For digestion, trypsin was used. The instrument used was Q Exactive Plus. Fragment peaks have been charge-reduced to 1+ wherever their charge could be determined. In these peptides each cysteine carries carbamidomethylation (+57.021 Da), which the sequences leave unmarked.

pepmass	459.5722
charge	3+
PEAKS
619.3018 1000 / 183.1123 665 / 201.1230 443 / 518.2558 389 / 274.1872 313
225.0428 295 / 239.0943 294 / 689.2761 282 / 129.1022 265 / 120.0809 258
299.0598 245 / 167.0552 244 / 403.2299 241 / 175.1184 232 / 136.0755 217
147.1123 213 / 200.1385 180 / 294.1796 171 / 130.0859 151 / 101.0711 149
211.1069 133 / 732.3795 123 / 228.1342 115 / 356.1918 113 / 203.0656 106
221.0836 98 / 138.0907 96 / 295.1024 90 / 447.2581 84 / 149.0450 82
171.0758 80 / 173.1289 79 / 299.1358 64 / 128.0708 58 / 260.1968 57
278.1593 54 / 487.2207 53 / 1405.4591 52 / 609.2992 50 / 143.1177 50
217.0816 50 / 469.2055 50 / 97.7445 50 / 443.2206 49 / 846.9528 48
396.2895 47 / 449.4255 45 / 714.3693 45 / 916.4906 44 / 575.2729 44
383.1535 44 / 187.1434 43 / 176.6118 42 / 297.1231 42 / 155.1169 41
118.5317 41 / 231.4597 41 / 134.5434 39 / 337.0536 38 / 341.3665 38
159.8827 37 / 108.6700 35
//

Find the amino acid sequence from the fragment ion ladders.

For precursor m/z 459.5722 and charge 3+: neutral mass 1375.695 Da.

y series read C-terminus first; origin at water plus a proton (19.018):
y1 175.1184: +156.1006 = R
y2 274.1872: +99.0688 = V
y3 403.2299: +129.0427 = E
y4 518.2558: +115.0259 = D
y5 619.3018: +101.0460 = T
y6 732.3795: +113.0777 = L/I
Mass difference, last y ion to MH+: 644.32 = an unassigned stretch

We read the b series from the N-terminus, starting from a proton (1.007):
b2 228.1342: +227.1269 = perhaps A + R, or L/I + N, or Q + V (order unknown)
b3 356.1918: +128.0576 = Q
b4 443.2206: +87.0288 = S

Given the precursor mass, the b ion at 443.2206 and the y ion at 732.3795 break bonds that are 202.11 apart: perhaps T + T

Partial sequence: {227.1269}QS{202.11}LTDEVR. L is written for L/I.

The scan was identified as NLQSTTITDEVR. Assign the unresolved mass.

227.1269 = NL (calculated 227.127)
202.11 = TT (calculated 202.095)
The peptide's calculated mass is 1375.694 Da.

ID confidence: 99%
Peaks accounted for:
  101.0711 imm. Q
  175.1184 y1
  200.1385 a2
  211.1069 b2-NH3
  228.1342 b2
  274.1872 y2
  356.1918 b3
  403.2299 y3
  443.2206 b4
  518.2558 y4
  619.3018 y5
  714.3693 y6-H2O
  732.3795 y6